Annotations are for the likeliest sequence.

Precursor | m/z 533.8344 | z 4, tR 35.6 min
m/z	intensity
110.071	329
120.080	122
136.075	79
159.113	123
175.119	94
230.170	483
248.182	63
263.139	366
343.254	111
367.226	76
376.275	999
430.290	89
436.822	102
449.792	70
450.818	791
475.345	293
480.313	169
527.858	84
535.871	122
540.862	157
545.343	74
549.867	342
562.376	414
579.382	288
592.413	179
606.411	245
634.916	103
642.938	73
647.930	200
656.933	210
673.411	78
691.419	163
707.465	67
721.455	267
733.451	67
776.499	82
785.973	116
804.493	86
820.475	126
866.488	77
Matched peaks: y1 = 376.275, b4(2+) = 450.818, whole tag = 230.170, y3 = 562.376, b6(2+) = 549.867, y2 = 475.345, b9(2+) = 721.455, b7(2+) = 606.411, b8(2+) = 656.933, b8-18(2+) = 647.930, y4 = 691.419, b6-18(2+) = 540.862, b10(2+) = 785.973, b1 = 343.254, b2 = 430.290, y4-18 = 673.411
What it could be:
* [TMT6plex]-LSLK[TMT6plex]PTLTEESVK[TMT6plex] | 99%
Chemical formula: C88[13C]12H173N18[15N]3O28
Precursor error: +0.6 ppm
Protein match: Cadherin-2 (CDH2, P19022)
Residues: 121-133
Observed mass: 2131.308 Da

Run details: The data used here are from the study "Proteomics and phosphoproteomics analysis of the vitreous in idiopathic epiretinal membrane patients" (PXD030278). The material is from Homo sapiens. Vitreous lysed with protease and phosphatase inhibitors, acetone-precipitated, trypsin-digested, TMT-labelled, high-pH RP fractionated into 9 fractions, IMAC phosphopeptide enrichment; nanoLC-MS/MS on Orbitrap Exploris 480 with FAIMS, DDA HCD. Recorded for this sample: material: vitreous humor. The peptides come from proteins digested with trypsin. Setup: Orbitrap Exploris 480, HCD.